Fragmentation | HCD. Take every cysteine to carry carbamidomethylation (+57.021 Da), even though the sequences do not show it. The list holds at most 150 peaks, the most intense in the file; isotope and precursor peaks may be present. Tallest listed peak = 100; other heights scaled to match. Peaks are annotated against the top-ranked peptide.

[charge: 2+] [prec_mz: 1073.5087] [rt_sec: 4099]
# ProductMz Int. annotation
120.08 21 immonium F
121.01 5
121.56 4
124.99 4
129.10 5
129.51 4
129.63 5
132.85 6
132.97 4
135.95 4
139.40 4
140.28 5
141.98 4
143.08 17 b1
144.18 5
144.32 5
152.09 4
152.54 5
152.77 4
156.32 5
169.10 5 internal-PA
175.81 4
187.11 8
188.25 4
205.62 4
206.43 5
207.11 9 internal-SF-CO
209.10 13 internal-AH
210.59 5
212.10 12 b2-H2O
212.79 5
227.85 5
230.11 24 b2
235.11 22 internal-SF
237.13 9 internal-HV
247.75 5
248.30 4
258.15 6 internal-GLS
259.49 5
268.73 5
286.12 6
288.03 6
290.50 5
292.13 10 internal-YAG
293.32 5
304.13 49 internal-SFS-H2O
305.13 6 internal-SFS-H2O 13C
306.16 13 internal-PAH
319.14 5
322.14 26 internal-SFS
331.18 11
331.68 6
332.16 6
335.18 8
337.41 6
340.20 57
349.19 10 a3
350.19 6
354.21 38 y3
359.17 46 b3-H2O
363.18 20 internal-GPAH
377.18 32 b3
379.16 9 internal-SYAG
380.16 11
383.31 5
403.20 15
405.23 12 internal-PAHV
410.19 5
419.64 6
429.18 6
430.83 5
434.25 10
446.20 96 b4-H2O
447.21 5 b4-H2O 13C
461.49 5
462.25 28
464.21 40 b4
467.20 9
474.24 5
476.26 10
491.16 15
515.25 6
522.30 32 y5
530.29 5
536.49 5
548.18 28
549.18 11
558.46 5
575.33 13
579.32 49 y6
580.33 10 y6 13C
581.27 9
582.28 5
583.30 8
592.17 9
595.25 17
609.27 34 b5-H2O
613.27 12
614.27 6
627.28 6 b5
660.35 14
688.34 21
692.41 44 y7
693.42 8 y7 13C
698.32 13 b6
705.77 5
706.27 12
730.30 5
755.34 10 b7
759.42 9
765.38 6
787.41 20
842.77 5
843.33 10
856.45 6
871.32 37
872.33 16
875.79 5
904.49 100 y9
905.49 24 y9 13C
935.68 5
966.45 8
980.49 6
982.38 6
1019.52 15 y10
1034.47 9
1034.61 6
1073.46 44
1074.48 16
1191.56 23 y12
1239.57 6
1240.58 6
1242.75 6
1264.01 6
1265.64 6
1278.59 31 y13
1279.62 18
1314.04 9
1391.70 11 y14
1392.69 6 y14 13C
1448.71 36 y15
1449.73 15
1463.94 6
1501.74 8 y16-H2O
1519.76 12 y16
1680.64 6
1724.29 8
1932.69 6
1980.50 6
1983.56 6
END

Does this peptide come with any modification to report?
Yes, modified as follows: carbamylation on the N-terminus.

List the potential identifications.
[+43.0058]-VSFSYAGLSGDDPDLGPAHVV
Confidence: 0.99

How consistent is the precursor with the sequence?
That is an error of +0.6 ppm, since the calculated m/z is 1073.5080.

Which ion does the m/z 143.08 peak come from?
m/z 143.08 is identified as b1, representing the first residue (V), charge 1+.